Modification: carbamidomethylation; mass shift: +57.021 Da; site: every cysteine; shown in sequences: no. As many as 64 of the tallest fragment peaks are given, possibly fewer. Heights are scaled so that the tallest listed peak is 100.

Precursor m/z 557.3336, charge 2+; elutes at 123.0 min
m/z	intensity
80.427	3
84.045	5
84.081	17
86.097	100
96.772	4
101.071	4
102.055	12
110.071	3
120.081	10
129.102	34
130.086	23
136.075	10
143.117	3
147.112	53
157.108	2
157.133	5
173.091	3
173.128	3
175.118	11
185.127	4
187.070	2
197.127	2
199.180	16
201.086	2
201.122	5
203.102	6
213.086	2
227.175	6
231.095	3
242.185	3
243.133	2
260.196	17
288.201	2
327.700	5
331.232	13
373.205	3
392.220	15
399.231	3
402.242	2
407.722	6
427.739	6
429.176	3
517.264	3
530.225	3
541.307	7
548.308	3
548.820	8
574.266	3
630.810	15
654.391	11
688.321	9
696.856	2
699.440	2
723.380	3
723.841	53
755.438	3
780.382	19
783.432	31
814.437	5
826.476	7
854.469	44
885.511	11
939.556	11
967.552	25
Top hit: RLEAALEAIK
How sure: 0.99
Lower-ranked matches: none
Modifications: none
Monoisotopic mass: 1112.6554 Da
Bond coverage: 6 of 9
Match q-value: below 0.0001
Measured neutral mass: 1112.653 Da
Assignments:
80.427	3	?
84.045	5	imm(E-H2O)
84.081	17	imm(K-NH3)
86.097	100	imm(L/I)
96.772	4	?
101.071	4	?
102.055	12	imm(E)
110.071	3	?
120.081	10	?
129.102	34	y1-H2O
130.086	23	y1-NH3
136.075	10	?
143.117	3	?
147.112	53	y1
157.108	2	?
157.133	5	internal AL-CO
173.091	3	internal EA-CO
173.128	3	?
175.118	11	?
185.127	4	internal AL
187.070	2	?
197.127	2	?
199.180	16	?
201.086	2	internal EA
201.122	5	?
203.102	6	?
213.086	2	?
227.175	6	?
231.095	3	?
242.185	3	y2-H2O
243.133	2	internal LE
260.196	17	y2
288.201	2	?
327.700	5	b6^2
331.232	13	y3
373.205	3	?
392.220	15	b7^2
399.231	3	b3
402.242	2	?
407.722	6	?
427.739	6	b8^2
429.176	3	?
517.264	3	?
530.225	3	?
541.307	7	b5
548.308	3	?
548.820	8	parent-NH3^2
574.266	3	?
630.810	15	?
654.391	11	b6
688.321	9	?
696.856	2	?
699.440	2	?
723.380	3	?
723.841	53	?
755.438	3	a7
780.382	19	?
783.432	31	b7
814.437	5	?
826.476	7	a8
854.469	44	b8
885.511	11	?
939.556	11	a9
967.552	25	b9

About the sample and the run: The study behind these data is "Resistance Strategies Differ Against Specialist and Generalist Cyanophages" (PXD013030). Sample conditions: organism: Synechococcus; treatment: cyanophage infection. Peptides were generated by digestion with trypsin. Instrument = Q Exactive; fragmentation = HCD.